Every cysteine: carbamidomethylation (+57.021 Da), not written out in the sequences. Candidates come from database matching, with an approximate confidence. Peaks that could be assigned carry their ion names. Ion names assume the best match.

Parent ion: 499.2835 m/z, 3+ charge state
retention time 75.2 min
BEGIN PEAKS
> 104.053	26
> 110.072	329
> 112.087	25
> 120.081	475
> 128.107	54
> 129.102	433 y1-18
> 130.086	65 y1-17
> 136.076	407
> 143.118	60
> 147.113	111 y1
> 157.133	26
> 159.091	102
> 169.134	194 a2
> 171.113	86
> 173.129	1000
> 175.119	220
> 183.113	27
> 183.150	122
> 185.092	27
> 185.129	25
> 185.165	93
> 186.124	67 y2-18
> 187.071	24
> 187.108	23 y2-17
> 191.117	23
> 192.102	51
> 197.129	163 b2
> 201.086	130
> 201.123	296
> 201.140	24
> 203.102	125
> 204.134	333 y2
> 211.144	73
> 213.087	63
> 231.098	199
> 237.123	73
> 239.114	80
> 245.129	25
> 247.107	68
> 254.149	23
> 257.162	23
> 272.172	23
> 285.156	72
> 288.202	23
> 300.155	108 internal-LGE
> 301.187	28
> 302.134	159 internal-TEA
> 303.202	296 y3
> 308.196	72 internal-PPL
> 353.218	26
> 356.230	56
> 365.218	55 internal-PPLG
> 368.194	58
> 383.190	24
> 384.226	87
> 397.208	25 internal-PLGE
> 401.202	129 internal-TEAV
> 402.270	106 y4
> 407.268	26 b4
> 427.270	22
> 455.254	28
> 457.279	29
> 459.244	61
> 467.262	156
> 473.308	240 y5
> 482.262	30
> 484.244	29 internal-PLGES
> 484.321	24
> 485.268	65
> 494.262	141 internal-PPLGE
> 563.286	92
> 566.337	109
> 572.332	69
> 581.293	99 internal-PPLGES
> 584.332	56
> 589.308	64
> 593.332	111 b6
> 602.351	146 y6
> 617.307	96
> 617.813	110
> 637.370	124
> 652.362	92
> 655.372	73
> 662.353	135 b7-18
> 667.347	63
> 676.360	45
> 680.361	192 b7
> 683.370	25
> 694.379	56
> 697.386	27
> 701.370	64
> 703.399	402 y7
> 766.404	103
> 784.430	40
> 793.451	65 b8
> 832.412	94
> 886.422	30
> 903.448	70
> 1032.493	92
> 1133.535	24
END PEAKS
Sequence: VPPLGESITEAVVGK
Match confidence: near certain, 99%
Monoisotopic mass: 1494.8294 Da | Bonds covered: 11 of 14 | Protein: Dihydrolipoyllysine-residue succinyltransferase component of 2-oxoglutarate dehydrogenase complex (sucB, Q1CZK2) | Residues whose order the peaks leave open: V1-P2, P3-L4, G5-E6
Likely interfering peptide: TVYTEAMEIFHR (3+), giving 175.119 -> y1 | 201.123 -> b2 | 459.244 -> y3 | 572.332 -> y4 | 701.370 -> y5 | 832.412 -> y6 | 903.448 -> y7 | 1032.493 -> y8 | 1133.535 -> y9

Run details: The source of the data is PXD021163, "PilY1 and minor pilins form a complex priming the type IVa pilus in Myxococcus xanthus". Sample origin: Myxococcus xanthus DK 1622. Sample details: strain: DK1622 derivative. The peptides come from proteins digested with trypsin. Mass spectrometer: Q Exactive.